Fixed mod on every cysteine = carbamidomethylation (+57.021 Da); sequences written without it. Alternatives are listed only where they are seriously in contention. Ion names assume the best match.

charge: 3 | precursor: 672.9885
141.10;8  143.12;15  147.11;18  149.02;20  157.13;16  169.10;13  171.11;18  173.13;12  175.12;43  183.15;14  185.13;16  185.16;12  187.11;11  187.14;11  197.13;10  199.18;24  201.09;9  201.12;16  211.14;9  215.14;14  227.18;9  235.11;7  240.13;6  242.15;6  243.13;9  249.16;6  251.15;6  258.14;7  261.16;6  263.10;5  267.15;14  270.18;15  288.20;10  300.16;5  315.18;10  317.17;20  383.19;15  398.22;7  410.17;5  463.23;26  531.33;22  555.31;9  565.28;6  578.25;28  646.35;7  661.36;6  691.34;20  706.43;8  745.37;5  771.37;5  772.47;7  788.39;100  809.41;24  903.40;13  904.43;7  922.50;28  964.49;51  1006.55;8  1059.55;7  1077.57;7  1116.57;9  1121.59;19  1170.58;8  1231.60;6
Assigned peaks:
mz,ion
175.12,y1
922.50,y8
809.41,y7
531.33,y5
267.15,a2
1116.57,y10
646.35,y6
1059.55,y9
1231.60,y11
410.17,b3
Candidate peptides: {"FFDVNYDGHLYDALTAR": "99%"}
Mods: none
Formula: C93H129N23O28
Calculated mass: 2015.9377 Da
Explained intensity: 18%
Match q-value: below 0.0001
Taxon: Schistosoma mansoni
Neutral mass: 2015.944 Da
Residues whose order the peaks leave open: F1-D3, V4-Y6, A13-A16

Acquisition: Sample species: Schistosoma mansoni. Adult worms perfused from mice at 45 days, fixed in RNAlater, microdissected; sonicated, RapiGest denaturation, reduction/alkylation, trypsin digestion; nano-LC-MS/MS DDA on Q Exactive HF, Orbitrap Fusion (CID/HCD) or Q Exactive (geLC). The sample: material: male posterior third (back end); time: adult, 45 days after mouse infection; sex: male. The protein sample was treated with trypsin for digestion.